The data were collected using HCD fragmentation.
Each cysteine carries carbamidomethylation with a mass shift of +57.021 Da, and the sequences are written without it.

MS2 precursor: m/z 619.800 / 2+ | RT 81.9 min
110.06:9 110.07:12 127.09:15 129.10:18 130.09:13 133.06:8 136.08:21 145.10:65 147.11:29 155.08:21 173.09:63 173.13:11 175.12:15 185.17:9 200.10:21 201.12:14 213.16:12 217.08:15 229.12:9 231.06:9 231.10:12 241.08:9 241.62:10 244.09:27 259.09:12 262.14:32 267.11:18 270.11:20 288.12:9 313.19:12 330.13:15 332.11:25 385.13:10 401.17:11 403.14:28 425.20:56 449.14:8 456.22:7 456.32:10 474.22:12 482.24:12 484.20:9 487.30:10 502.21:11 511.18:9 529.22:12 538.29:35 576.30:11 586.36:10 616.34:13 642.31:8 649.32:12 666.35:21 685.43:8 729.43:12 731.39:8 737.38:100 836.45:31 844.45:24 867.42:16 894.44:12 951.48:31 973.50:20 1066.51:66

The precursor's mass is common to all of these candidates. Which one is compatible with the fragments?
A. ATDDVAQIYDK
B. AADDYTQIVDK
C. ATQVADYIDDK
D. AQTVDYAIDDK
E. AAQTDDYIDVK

Answer: A

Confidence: 0.99
Fragment matches: 737.38 y6, 1066.51 y9, 145.10 a2, 173.09 b2, 425.20 y3, 538.29 y4, 262.14 y2, 836.45 y7, 951.48 y8, 147.11 y1, 403.14 b4, 332.11 internal-TDD, 136.08 immonium Y, 666.35 y5, 155.08 b2-H2O, 200.10 internal-AQ, 270.11 b3-H2O, 129.10 y1-H2O, 330.13 internal-DDV, 217.08 internal-TD, 130.09 y1-NH3, 649.32 y5-NH3, 313.19 internal-AQI, 474.22 a5, 401.17 internal-DDVA, 502.21 b5, 385.13 b4-H2O, 484.20 b5-H2O, 231.06 internal-DD, 288.12 b3